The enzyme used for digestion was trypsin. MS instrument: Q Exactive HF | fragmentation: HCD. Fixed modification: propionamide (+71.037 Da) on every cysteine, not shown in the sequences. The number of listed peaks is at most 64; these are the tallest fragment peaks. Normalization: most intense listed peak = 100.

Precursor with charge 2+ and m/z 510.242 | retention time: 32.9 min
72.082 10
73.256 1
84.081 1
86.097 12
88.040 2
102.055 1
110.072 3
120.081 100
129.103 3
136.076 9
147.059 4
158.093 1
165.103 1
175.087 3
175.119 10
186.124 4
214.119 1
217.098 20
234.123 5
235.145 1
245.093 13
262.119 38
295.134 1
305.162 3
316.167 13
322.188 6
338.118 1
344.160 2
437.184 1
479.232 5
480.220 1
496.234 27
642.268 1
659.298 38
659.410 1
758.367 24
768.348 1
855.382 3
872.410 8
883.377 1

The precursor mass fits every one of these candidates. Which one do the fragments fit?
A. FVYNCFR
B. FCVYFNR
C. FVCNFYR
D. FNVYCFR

FNVYCFR, labeled D. The number of matched b and y ions is 4 for A, 2 for B, 2 for C and 7 for D.

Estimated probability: 0.99
Identified fragments:
ion	m/z
V immonium	72.082
F immonium	120.081
Y immonium	136.076
y1-NH3	158.093
y1	175.119
int(NV-CO)	186.124
int(NV)	214.119
a2	234.123
b2-NH3	245.093
b2	262.119
y2-NH3	305.162
y2	322.188
int(YC)	338.118
b3-NH3	344.160
int(VYC)	437.184
y3	496.234
y4-NH3	642.268
y4	659.298
y5	758.367
y6-NH3	855.382
y6	872.410